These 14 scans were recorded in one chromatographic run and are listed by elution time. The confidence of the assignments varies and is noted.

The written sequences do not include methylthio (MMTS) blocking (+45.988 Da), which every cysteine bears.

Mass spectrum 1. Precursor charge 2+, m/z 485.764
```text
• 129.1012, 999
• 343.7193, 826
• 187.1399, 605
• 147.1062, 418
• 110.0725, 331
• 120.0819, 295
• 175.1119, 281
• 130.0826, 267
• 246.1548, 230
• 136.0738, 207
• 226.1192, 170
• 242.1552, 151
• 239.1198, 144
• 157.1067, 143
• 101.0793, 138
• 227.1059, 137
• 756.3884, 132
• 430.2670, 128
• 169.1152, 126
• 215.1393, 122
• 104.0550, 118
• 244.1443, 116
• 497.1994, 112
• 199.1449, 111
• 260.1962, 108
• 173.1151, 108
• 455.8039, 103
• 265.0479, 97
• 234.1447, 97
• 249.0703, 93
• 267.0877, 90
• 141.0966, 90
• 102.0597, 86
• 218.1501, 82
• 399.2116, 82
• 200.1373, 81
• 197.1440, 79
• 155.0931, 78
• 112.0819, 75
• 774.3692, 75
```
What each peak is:
* 260.1962 = y2+ +IK
* 756.3884 = y6+
* 215.1393 = b2+ +TL
* 129.1012 = y1-H2O+
* 110.0725 = imm H
Ranking: {"TLTHEEIK": "probable, 85%"}
PTMs: none; Calculated monoisotopic mass: 969.5131 Da; Bonds covered: 2 of 7; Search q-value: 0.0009

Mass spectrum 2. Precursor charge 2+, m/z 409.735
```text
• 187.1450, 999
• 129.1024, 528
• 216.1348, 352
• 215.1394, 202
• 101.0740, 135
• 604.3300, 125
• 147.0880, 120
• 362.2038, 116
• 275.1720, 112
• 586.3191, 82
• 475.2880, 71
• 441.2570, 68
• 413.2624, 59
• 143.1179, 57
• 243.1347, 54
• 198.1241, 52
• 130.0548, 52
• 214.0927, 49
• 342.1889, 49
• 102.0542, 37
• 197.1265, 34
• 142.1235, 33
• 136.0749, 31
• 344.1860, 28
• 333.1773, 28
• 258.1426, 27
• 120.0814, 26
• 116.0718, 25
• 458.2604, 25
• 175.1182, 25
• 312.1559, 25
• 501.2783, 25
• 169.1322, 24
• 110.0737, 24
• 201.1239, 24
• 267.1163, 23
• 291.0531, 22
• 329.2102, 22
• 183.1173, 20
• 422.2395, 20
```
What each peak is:
* 275.1720 = y2+ +KQ
* 362.2038 = y3+ +S
* 475.2880 = y4+ +L
* 604.3300 = y5+ +E
* 215.1394 = b2+ +TL
* 344.1860 = b3+ +E
* 258.1426 = y2-NH3+
* 458.2604 = y4-NH3+
* 586.3191 = y5-H2O+
* 197.1265 = b2-H2O+
* 187.1450 = a2+
* 198.1241 = int. SK-H2O
* 201.1239 = int. LS
* 216.1348 = int. SK
* 243.1347 = int. LE
* 102.0542 = imm E
Ranking: {"TLELSKQ": "probable, 95%"}
PTMs: none; Calculated monoisotopic mass: 817.4545 Da; Bonds covered: 4 of 6; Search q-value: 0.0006

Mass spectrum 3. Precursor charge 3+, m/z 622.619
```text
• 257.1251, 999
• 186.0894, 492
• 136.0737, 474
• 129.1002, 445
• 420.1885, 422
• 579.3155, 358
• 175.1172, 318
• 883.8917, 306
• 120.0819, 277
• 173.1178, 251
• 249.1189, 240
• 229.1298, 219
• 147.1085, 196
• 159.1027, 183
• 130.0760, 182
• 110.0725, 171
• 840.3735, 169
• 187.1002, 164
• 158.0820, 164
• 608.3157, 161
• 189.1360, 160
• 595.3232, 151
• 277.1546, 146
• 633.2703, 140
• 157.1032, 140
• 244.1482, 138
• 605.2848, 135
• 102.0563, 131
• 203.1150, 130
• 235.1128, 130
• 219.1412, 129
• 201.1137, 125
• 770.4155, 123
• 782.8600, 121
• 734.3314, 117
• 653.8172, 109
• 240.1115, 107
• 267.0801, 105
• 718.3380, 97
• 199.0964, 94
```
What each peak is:
* 175.1172 = y1+ +R
* 653.8172 = y10++
* 718.3380 = y11++ +E
* 782.8600 = y12++ +E
* 840.3735 = y13++ +D
* 883.8917 = y14++ +S
* 102.0563 = imm E
* 110.0725 = imm H
* 120.0819 = imm F
* 136.0737 = imm Y
Ranking: {"VSDEESEQYFHSRPR": "probable, 90%"}
PTMs: none; Calculated monoisotopic mass: 1864.8340 Da; Bonds covered: 6 of 14; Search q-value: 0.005

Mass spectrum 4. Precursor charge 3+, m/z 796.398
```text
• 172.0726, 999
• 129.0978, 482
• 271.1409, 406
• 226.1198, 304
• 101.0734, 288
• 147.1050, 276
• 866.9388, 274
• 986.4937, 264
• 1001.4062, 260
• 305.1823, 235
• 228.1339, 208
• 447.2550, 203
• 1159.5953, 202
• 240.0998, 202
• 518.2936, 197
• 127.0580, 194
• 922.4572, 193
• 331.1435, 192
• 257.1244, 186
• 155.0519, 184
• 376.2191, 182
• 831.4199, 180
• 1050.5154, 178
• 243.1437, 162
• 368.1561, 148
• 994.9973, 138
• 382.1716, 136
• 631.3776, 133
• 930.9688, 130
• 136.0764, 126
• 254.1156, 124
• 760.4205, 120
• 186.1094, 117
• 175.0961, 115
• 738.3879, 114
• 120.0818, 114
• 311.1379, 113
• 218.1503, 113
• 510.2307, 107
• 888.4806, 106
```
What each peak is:
* 218.1503 = y2+ +AK
* 305.1823 = y3+ +S
* 376.2191 = y4+ +A
* 447.2550 = y5+ +A
* 518.2936 = y6+ +A
* 631.3776 = y7+ +L
* 760.4205 = y8+ +E
* 888.4806 = y9+ +Q
* 1159.5953 = y12+ +GDV
* 738.3879 = y15++ +STK
* 831.4199 = y17++ +AD
* 866.9388 = y18++ +A
* 930.9688 = y19++ +Q
* 994.9973 = y20++ +Q
* 172.0726 = b2+ +GN
* 271.1409 = b3+ +V
* 922.4572 = y19-NH3++
* 986.4937 = y20-NH3++
* 1050.5154 = y21-NH3++
* 254.1156 = b3-NH3+
* 382.1716 = b4-NH3+
* 510.2307 = b5-NH3+
* 243.1437 = a3+
* 228.1339 = int. VQ
* 257.1244 = int. QQ
Ranking: {"GNVQQQAADSTKGDVQELAAASAK": "confident, 99%"}
PTMs: none; Calculated monoisotopic mass: 2386.1724 Da; Bonds covered: 16 of 23; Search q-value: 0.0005; Taxon: Solanum tuberosum

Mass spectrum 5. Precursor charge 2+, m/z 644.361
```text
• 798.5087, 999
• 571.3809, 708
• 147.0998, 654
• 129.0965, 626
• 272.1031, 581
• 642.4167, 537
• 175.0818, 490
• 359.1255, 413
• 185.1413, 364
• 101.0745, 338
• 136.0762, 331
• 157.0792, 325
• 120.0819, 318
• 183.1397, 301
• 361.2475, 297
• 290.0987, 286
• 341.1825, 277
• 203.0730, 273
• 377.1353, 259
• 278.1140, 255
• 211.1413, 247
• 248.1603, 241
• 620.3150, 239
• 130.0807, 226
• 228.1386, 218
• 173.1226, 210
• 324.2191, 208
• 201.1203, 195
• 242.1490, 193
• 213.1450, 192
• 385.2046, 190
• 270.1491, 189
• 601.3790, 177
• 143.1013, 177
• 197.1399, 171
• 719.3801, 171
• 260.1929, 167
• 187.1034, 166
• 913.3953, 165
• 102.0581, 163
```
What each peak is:
* 248.1603 = y2+ +TK
* 361.2475 = y3+ +L
* 571.3809 = y5+ +PI
* 642.4167 = y6+ +A
* 798.5087 = y8+ +GV
* 290.0987 = b3+ +SSD
Ranking: {"SSDSLGVAPILTK": "confident, 99%"}
PTMs: none; Calculated monoisotopic mass: 1286.7082 Da; Bonds covered: 6 of 12; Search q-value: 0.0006

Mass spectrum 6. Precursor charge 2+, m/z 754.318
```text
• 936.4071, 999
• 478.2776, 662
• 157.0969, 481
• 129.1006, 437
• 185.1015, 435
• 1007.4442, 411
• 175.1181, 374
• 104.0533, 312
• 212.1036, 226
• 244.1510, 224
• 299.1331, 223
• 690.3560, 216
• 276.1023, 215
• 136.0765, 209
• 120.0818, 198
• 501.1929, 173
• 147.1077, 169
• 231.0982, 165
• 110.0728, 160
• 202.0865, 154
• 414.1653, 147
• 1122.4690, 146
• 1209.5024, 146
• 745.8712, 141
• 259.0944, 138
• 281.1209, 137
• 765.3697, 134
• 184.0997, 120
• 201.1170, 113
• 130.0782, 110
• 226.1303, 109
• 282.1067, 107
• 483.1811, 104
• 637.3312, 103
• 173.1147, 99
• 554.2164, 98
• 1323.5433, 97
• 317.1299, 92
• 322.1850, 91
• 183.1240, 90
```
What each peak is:
* 175.1181 = y1+ +R
* 322.1850 = y2+ +F
* 478.2776 = y4+ +GV
* 690.3560 = y6+ +PD
* 936.4071 = y8+ +PC
* 1007.4442 = y9+ +A
* 1122.4690 = y10+ +D
* 1209.5024 = y11+ +S
* 1323.5433 = y12+ +N
* 299.1331 = b3+ +SPN
* 501.1929 = b5+ +SD
* 281.1209 = b3-H2O+
* 282.1067 = b3-NH3+
* 483.1811 = b5-H2O+
* 554.2164 = b6-H2O+
* 157.0969 = a2+
* 212.1036 = int. PN
* 120.0818 = imm F
Ranking: {"SPNSDAPCPDGVFR": "confident, 99%"}
PTMs: only the fixed ones; Calculated monoisotopic mass: 1506.6231 Da; Bonds covered: 9 of 13; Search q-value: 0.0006

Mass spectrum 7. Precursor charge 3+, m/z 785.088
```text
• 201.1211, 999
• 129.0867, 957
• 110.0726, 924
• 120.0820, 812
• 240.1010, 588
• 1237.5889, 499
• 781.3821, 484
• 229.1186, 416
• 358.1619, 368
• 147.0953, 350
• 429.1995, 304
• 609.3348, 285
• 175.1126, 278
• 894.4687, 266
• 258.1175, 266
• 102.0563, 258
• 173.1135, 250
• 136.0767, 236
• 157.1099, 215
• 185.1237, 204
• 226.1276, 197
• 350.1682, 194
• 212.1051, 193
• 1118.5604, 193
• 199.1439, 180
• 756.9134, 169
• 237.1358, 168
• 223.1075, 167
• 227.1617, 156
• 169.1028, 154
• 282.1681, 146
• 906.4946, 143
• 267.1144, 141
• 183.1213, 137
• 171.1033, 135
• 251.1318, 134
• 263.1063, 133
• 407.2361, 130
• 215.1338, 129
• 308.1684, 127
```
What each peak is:
* 609.3348 = y5+
* 781.3821 = y7+ +GD
* 894.4687 = y8+ +I
* 1118.5604 = y10+ +SH
* 756.9134 = y14++
* 906.4946 = y17++ +GNK
* 229.1186 = b2+ +DI
* 358.1619 = b3+ +E
* 429.1995 = b4+ +A
* 157.1099 = y1-H2O+
* 201.1211 = a2+
* 102.0563 = imm E
* 110.0726 = imm H
* 136.0767 = imm Y
Ranking: {"DIEALGNKPALISHIGDISYAR": "probable, 90%"}
PTMs: none; Calculated monoisotopic mass: 2352.2438 Da; Bonds covered: 9 of 21; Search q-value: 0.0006; Taxon: Solanum tuberosum

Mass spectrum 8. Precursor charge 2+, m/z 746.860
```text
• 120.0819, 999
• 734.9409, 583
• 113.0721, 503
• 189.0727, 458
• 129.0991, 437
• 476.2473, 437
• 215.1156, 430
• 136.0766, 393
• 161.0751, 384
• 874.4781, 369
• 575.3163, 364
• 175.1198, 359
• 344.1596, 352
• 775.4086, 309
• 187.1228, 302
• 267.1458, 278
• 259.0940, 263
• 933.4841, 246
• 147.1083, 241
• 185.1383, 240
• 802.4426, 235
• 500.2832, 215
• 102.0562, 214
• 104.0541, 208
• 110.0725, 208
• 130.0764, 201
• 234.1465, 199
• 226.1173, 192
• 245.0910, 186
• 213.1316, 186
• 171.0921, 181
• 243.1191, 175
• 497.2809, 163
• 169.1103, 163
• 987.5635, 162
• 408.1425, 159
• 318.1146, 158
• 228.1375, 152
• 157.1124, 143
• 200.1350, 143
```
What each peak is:
* 234.1465 = y2+ +SK
* 476.2473 = y4+ +NQ
* 575.3163 = y5+ +V
* 802.4426 = y7+ +NI
* 933.4841 = y8+ +M
* 189.0727 = b2+ +GM
* 318.1146 = b3+ +E
* 161.0751 = a2+
* 102.0562 = imm E
* 104.0541 = imm M
Ranking: {"GMEELMNIVNQSK": "confident, 99%"}
PTMs: none; Calculated monoisotopic mass: 1491.7062 Da; Bonds covered: 7 of 12; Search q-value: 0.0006
Probable second peptide in the scan: VDEYIVFQPLDR, 2+, precursor 747.39. Ions: y1+ 175.1198, y4+ 500.2832, y6+ 775.4086, y7+ 874.4781, y8+ 987.5635

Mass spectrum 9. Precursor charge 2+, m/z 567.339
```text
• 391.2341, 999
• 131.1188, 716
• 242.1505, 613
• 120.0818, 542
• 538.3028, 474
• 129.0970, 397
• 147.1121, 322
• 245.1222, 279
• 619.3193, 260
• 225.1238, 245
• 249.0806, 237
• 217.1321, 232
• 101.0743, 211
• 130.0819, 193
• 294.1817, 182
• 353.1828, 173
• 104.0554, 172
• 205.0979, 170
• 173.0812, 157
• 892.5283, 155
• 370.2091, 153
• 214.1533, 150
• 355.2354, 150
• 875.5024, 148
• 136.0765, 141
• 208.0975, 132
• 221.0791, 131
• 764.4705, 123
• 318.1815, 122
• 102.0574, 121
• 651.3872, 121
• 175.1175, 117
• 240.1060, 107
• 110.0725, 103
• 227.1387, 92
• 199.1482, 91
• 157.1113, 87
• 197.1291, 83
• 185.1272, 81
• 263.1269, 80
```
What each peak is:
* 147.1121 = y1+ +K
* 294.1817 = y2+ +F
* 391.2341 = y3+ +P
* 538.3028 = y4+ +F
* 651.3872 = y5+ +I
* 764.4705 = y6+ +L
* 892.5283 = y7+ +Q
* 242.1505 = b2+ +LQ
* 370.2091 = b3+ +Q
* 875.5024 = y7-NH3+
* 225.1238 = b2-NH3+
* 353.1828 = b3-NH3+
* 214.1533 = a2+
* 355.2354 = int. QLI
* 120.0818 = imm F
Ranking: {"LQQLIFPFK": "confident, 99%"}
PTMs: none; Calculated monoisotopic mass: 1132.6645 Da; Bonds covered: 7 of 8; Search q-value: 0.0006

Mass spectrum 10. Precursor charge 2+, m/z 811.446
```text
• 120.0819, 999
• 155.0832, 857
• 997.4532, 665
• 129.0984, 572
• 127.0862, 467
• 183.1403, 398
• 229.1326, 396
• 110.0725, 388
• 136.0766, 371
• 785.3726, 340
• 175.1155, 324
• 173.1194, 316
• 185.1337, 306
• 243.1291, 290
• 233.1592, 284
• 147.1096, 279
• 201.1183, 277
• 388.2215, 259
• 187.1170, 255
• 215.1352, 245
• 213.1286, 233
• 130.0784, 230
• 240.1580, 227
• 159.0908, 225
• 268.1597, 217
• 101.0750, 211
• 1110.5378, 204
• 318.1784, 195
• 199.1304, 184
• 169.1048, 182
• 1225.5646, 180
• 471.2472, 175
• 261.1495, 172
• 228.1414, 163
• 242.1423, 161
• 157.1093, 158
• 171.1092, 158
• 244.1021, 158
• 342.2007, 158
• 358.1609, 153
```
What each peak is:
* 388.2215 = y4+
* 120.0819 = imm F
Ranking: {"FLDELVKIEFPGSK": "possible, 60%"}
Probable second peptide in the scan: GPIQDLPDYNWFR, 2+, precursor 810.90. Ions: b2+ 155.0832, y5+ 785.3726, y7+ 997.4532, y8+ 1110.5378, y9+ 1225.5646

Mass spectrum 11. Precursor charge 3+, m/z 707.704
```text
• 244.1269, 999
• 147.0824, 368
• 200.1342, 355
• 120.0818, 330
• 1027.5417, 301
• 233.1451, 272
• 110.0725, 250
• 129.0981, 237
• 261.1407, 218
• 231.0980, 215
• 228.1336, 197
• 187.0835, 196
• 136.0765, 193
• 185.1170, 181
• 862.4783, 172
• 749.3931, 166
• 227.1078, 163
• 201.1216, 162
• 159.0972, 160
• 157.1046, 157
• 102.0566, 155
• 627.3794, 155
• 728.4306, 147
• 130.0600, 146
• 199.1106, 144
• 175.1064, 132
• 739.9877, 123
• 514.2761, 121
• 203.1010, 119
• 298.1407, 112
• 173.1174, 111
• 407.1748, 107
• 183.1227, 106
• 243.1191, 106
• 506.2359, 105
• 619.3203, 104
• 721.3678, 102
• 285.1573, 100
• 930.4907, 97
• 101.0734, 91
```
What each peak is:
* 627.3794 = y5+
* 728.4306 = y6+ +T
* 930.4907 = y8+ +SD
* 1027.5417 = y9+ +P
* 514.2761 = y9++
* 721.3678 = b6+
* 102.0566 = imm E
* 120.0818 = imm F
* 136.0765 = imm Y
Ranking: {"IFFANQPYLPSDTPELLR": "probable, 90%"}
PTMs: none; Calculated monoisotopic mass: 2120.0942 Da; Bonds covered: 5 of 17; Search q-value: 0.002

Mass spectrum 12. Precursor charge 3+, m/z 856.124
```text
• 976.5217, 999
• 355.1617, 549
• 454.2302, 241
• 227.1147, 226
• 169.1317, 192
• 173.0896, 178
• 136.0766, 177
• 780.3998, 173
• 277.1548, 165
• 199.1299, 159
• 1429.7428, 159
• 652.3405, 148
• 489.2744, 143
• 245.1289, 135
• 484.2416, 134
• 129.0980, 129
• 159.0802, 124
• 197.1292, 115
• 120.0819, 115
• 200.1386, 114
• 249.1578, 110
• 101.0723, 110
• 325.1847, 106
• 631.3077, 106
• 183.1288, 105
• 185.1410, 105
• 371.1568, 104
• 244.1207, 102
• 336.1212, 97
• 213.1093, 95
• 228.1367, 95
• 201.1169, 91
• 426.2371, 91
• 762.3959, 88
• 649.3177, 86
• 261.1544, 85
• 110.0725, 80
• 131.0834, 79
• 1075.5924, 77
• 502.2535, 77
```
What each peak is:
* 489.2744 = y5+
* 652.3405 = y6+ +Y
* 780.3998 = y7+ +Q
* 976.5217 = y9+ +PV
* 1075.5924 = y10+ +V
* 1429.7428 = y13+ +PEQ
* 502.2535 = b5+
* 649.3177 = b6+ +F
* 762.3959 = b7+ +I
* 371.1568 = b4-H2O+
* 484.2416 = b5-H2O+
* 631.3077 = b6-H2O+
* 131.0834 = a2+
* 169.1317 = int. VP-CO
* 197.1292 = int. VP
* 249.1578 = int. IY-CO
* 277.1548 = int. IY
* 325.1847 = int. QVP
* 355.1617 = int. PEQ
* 454.2302 = int. VPEQ
* 101.0723 = imm Q
* 120.0819 = imm F
* 136.0766 = imm Y
Ranking: {"SAETLFIYIVPEQVPVQYGGLSR": "probable, 90%"}
PTMs: none; Calculated monoisotopic mass: 2565.3479 Da; Bonds covered: 9 of 22; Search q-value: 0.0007; Taxon: Solanum tuberosum

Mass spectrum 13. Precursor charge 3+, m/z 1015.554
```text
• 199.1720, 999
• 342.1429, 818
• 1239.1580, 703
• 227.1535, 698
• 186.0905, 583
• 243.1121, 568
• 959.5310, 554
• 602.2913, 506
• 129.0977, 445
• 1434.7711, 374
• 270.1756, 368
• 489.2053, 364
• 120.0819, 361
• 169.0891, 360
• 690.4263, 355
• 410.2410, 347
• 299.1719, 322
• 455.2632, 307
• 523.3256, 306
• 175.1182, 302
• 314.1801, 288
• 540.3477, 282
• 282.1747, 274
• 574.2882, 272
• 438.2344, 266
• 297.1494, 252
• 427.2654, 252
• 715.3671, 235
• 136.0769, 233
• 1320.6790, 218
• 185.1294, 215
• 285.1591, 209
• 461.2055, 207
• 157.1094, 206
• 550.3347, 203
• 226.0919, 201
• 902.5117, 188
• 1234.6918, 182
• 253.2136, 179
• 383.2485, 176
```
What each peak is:
* 175.1182 = y1+ +R
* 690.4263 = y6+
* 902.5117 = y8+ +PD
* 959.5310 = y9+ +G
* 1234.6918 = y11+ +FK
* 1434.7711 = y13+ +AE
* 1239.1580 = y23++
* 157.1094 = y1-H2O+
* 550.3347 = b6-H2O+
* 299.1719 = int. IGQ
* 715.3671 = int. PEDFLI
* 120.0819 = imm F
Ranking: {"LIGQGVPEDFLISAAVAEFKGPDIFGVVR": "probable, 90%"}
PTMs: none; Calculated monoisotopic mass: 3043.6383 Da; Bonds covered: 7 of 28; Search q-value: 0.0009; Taxon: Solanum tuberosum

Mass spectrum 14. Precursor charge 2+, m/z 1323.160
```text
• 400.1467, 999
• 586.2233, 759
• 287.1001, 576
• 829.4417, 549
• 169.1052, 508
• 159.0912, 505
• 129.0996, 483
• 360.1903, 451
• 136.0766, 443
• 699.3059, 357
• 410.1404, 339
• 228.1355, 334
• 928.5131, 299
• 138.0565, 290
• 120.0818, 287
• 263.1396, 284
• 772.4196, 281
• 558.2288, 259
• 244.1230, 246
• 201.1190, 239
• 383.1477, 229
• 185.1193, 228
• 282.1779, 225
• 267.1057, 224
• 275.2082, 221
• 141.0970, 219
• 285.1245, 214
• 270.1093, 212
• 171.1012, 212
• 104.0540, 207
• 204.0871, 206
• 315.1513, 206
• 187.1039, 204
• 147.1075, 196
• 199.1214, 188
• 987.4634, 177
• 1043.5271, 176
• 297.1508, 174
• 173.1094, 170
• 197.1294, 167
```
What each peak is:
* 275.2082 = y2+ +KK
* 772.4196 = y7+
* 829.4417 = y8+ +G
* 928.5131 = y9+ +V
* 1043.5271 = y10+ +D
* 285.1245 = b3+ +[+42.0106]-AGN
* 400.1467 = b4+ +D
* 586.2233 = b5+ +W
* 699.3059 = b6+ +I
* 267.1057 = b3-H2O+
* 558.2288 = a5+
* 228.1355 = int. IN
* 287.1001 = int. GND
* 136.0766 = imm Y
* 159.0912 = imm W
Ranking: {"[+42.0106]-AGNDWINSYLEAILDVGPGLDDKK": "probable, 90%"}
PTMs: acetylation on the N-terminus; Calculated monoisotopic mass: 2644.3021 Da; Bonds covered: 9 of 23; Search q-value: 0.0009

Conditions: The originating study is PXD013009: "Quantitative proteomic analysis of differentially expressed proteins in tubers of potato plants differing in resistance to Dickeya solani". The sample was taken from Solanum tuberosum. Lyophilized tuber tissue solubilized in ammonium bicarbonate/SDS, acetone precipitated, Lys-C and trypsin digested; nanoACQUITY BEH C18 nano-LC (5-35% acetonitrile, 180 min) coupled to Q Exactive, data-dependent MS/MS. Sample details: material: tuber tissue. For digestion, trypsin was used. These spectra were measured on Q Exactive.